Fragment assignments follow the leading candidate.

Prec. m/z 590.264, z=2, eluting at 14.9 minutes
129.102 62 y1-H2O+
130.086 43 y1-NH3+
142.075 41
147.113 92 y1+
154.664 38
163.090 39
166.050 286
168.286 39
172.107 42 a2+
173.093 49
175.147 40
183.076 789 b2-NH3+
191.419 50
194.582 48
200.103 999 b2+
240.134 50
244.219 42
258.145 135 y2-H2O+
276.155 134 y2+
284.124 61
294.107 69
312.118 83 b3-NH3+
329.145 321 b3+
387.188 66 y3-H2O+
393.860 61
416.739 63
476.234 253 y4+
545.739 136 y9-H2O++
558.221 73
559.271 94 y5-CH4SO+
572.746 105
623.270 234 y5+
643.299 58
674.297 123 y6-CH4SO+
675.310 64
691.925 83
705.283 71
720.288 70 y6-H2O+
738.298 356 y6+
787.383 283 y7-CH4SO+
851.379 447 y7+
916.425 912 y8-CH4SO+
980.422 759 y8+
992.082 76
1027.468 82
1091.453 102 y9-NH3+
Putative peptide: AQELDM[Oxidation]AEEK
Conf.: confident
Alternatives: nothing close
Calculated monoisotopic mass: 1178.5125 Da; Matched intensity: 80%; Bonds covered: 7 of 9; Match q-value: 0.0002; Order not fixed by the main ion series: A1-Q2, A7-E8

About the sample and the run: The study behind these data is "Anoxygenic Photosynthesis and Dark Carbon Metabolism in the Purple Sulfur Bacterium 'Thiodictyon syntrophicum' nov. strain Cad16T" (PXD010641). Source organism: Candidatus Thiodictyon syntrophicum str. Cad16. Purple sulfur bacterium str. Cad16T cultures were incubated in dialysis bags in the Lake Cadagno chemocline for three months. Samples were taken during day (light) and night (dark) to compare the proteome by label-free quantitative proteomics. Proteins were cut into peptides with trypsin. Setup: Q Exactive, HCD.